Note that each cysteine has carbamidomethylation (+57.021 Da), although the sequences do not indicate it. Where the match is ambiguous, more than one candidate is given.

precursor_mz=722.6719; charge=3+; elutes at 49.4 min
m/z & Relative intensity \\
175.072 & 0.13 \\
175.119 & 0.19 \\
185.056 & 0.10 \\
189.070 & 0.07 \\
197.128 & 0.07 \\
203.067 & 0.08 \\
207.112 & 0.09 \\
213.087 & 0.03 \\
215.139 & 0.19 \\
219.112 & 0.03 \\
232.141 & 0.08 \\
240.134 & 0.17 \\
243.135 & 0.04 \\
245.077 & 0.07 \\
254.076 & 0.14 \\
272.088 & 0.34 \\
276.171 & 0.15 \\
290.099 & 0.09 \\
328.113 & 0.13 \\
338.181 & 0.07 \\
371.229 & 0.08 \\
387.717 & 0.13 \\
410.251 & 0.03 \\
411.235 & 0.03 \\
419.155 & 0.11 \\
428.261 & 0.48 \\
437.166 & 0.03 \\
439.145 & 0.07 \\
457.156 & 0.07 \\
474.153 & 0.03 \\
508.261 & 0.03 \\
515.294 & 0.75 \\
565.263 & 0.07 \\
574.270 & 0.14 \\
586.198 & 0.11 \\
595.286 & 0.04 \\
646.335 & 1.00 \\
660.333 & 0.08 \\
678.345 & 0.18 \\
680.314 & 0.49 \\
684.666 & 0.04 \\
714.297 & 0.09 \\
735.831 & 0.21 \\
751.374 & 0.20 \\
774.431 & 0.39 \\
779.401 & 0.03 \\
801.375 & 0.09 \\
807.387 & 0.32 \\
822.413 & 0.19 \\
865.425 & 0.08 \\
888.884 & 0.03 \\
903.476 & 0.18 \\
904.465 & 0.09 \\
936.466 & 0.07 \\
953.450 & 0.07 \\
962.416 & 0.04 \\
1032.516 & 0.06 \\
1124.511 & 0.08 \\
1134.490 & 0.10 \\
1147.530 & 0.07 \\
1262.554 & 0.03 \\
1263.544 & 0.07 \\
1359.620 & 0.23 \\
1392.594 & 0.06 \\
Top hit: DSSFKLEPDDEEKMSPVGR
Confidence in the match: 0.99
Close rivals: nothing close
Theoretical neutral mass: 2164.9947 Da; Precursor error: -0.4 ppm; Explained intensity: 82%; Cleavages seen: 15 of 18; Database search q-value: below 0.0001; Protein: Uncharacterized protein (DPMN_187041, A0A9D4I8P9); Position in protein: 499-517; Stretches of unproven order: D1-S2, P8-D9, P16-V17
What each peak is: a2 at 175.072; y1 at 175.119; b2-H2O at 185.056; int(PV) at 197.128; b2 at 203.067; int(PD) at 213.087; int(LE-CO) at 215.139; y2 at 232.141; int(LE) at 243.135; int(DE) at 245.077; b3-H2O at 272.088; int(FK) at 276.171; b3 at 290.099; int(PDD) at 328.113; int(KLE) at 371.229; y7++ at 387.717; y4-H2O at 410.251; y4-NH3 at 411.235; b4-H2O at 419.155; y4 at 428.261; b4 at 437.166; int(EPDD) at 457.156; y5 at 515.294; b5 at 565.263; y10++ at 574.270; int(PDDEE) at 586.198; y6 at 646.335; b6-H2O at 660.333; b6 at 678.345; y12++ at 680.314; int(PDDEEK) at 714.297; y13-H2O++ at 735.831; y7 at 774.431; y14++ at 801.375; b7 at 807.387; y15++ at 865.425; y8 at 903.476; y9 at 1032.516; b10 at 1134.490; y10 at 1147.530; b11 at 1263.544; y12 at 1359.620; b12 at 1392.594

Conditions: The material is from Dreissena polymorpha. Protease used: trypsin. Spectrometer: Q Exactive.